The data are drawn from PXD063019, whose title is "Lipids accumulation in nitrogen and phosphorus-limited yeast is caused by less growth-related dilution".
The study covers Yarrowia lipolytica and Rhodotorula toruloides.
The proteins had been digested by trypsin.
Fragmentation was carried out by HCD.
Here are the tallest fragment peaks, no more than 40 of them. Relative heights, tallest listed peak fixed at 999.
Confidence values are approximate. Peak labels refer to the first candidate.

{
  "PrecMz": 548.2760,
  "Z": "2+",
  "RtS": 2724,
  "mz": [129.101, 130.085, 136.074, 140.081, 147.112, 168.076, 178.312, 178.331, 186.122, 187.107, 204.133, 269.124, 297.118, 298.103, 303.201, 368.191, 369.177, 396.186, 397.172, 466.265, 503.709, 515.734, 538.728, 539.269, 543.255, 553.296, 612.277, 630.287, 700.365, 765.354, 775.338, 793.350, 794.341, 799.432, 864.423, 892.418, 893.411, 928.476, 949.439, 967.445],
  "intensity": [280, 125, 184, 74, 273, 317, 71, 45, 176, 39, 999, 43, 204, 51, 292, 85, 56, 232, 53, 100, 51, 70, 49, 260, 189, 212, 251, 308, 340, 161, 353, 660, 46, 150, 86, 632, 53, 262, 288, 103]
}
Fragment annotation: 129.10 (y(1)-H2O); 130.09 (y(1)-NH3); 136.07 (imm(Y)); 147.11 (y(1)); 168.08 (b(2)-H2O); 186.12 (y(2)-H2O); 187.11 (y(2)-NH3); 204.13 (y(2)); 269.12 (a(3)); 297.12 (b(3)); 303.20 (y(3)); 368.19 (a(4)); 396.19 (b(4)); 466.27 (y(4)); 539.27 (precursor-H2O(2+)); 543.26 (b(5)); 553.30 (y(5)); 612.28 (b(6)-H2O); 630.29 (b(6)); 700.37 (y(6)); 765.35 (a(7)); 775.34 (b(7)-H2O); 793.35 (b(7)); 799.43 (y(7)); 864.42 (a(8)); 892.42 (b(8)); 949.44 (b(9))
Call: QGE(-18.01)VFSYVGK
Probability correct: 0.60
Runners-up: none of these (0.40)
Neutral mass: 1094.537 Da